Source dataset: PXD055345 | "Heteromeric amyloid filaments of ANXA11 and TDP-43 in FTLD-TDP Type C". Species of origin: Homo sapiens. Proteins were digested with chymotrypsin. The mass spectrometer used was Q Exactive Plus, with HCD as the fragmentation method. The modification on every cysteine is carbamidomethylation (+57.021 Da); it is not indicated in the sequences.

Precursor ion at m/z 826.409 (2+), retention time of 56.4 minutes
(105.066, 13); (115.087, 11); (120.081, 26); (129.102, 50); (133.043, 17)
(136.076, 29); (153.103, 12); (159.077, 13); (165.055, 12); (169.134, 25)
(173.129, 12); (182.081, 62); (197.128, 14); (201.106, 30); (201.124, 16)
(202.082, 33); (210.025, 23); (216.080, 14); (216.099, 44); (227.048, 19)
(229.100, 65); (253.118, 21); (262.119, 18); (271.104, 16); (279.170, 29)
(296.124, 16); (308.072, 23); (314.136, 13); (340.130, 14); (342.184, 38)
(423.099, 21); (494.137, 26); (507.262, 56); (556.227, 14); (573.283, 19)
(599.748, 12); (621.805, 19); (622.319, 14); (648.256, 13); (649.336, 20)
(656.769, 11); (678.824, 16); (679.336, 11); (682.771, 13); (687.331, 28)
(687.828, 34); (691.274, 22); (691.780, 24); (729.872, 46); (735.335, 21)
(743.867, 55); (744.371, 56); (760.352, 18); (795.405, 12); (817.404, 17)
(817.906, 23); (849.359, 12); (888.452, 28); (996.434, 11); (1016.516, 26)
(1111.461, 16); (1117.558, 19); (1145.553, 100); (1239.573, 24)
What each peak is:
120.081 immonium F
216.099 b(2)
279.170 y(2)
342.184 internal PML
507.262 y(4)
573.283 b(10)^2
621.805 b(11)^2
687.331 b(12)^2
687.828 b(12)^2+i
743.867 b(13)^2
744.371 b(13)^2+i
760.352 b(7)
817.404 precursor-18^2
817.906 precursor-18^2+i
888.452 b(8)
1016.516 b(9)
1117.558 a(10)
1145.553 b(10)
First choice: SQEGRTTKQEPMLF
Confidence in the match: high, 99%
PTMs: none; Molecular formula: C70H114N20O24S; Backbone bonds with an ion: 8 of 13; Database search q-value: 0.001; Source protein: RNA-binding protein RO60 (RO60, P10155); Protein positions: 81-94; Order not fixed by the main ion series: S1-Q2, E3-T7